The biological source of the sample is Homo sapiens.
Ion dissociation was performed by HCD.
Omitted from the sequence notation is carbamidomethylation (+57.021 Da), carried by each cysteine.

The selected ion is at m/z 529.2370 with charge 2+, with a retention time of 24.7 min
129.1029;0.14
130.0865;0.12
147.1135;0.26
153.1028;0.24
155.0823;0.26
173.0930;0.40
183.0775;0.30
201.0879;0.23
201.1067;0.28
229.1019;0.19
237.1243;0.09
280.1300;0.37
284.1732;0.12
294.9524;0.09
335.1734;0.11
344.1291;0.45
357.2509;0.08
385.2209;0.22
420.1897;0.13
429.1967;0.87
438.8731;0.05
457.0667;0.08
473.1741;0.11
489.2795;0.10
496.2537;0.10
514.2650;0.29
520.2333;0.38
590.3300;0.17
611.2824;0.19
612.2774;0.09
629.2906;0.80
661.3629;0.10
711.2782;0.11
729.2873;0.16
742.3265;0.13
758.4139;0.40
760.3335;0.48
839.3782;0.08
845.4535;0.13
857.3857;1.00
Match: EAPMDETHK
Assignment confidence: 99%
Calculated monoisotopic mass: 1056.4546 Da; Matched intensity: 78%; Cleavages seen: 7 of 8; Source protein: Sterile alpha motif domain-containing protein 15 (SAMD15, Q9P1V8); Residues: 123-131; Species: Homo sapiens; Observed mass: 1056.459 Da; Residues whose order the peaks leave open: E1-A2
Ions assigned: y1 +K 147.1135 | y2 +H 284.1732 | y3 +T 385.2209 | y4 +E 514.2650 | y5 +D 629.2906 | y6 +M 760.3335 | y7 +P 857.3857 | y7++ 429.1967 | b2 +EA 201.0879 | y1-H2O 129.1029 | y1-NH3 130.0865 | y4-H2O 496.2537 | y5-H2O 611.2824 | y6-H2O 742.3265 | y7-H2O 839.3782 | y7-H2O++ 420.1897 | b2-H2O 183.0775 | b3-H2O 280.1300 | a2 173.0930 | prec-H2O++ 520.2333 | int PM-CO 201.1067 | int PM 229.1019 | int PMD 344.1291 | int PMDE 473.1741 | int PMDETH 711.2782